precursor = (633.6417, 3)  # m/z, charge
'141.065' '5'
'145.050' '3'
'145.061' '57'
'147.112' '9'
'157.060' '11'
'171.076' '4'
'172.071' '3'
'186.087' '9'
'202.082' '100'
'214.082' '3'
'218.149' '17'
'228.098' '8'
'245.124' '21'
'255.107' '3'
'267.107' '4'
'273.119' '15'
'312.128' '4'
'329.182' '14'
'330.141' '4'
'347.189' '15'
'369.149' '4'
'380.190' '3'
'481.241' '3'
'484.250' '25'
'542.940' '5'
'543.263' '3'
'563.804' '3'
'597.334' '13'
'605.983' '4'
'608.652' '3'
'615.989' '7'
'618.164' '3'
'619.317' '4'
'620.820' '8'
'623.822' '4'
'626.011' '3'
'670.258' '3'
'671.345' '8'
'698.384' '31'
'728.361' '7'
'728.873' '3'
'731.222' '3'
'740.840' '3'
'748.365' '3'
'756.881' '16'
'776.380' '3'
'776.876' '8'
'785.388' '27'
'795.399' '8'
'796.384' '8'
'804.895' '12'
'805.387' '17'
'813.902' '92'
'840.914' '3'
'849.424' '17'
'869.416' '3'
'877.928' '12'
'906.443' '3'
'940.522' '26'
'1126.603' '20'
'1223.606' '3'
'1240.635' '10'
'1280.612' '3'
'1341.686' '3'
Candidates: {"SGGAGGGNTNWK[GG]TLHEAK": "confident"}
Chemical formula: C79H123N27O28; Error: +0.1 ppm; Matched intensity: 86%; Bond coverage: 17 of 17; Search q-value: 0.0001; Taxon: Mus musculus; Order not shown by the fragments: none
Interpreted peaks: {"145.061": "b2", "147.112": "y1", "172.071": "internal-GN", "186.087": "internal-GGA", "202.082": "b3", "218.149": "y2", "245.124": "a4", "255.107": "b4-H2O", "267.107": "internal-HE", "273.119": "b4", "312.128": "b5-H2O", "329.182": "y3-H2O", "330.141": "b5", "347.189": "y3", "369.149": "b6-H2O", "380.190": "internal-LHE", "481.241": "internal-TLHE", "484.250": "y4", "543.263": "internal-NWK[GG]", "563.804": "y8++", "597.334": "y5", "620.820": "y9++", "671.345": "y10++", "698.384": "y6", "728.361": "y11++", "748.365": "y12-NH3++", "756.881": "y12++", "776.380": "y13-H2O++", "785.388": "y13++", "804.895": "y14-H2O++", "805.387": "y14-NH3++", "813.902": "y14++", "840.914": "y15-NH3++", "849.424": "y15++", "869.416": "y16-NH3++", "877.928": "y16++", "906.443": "y17++", "940.522": "y7", "1126.603": "y8", "1223.606": "y9-NH3", "1240.635": "y9", "1341.686": "y10"}

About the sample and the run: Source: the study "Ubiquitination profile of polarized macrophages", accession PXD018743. Sample organism: Mus musculus. The proteins underwent trypsin digestion. Spectra were acquired by HCD fragmentation; the instrument was Q Exactive.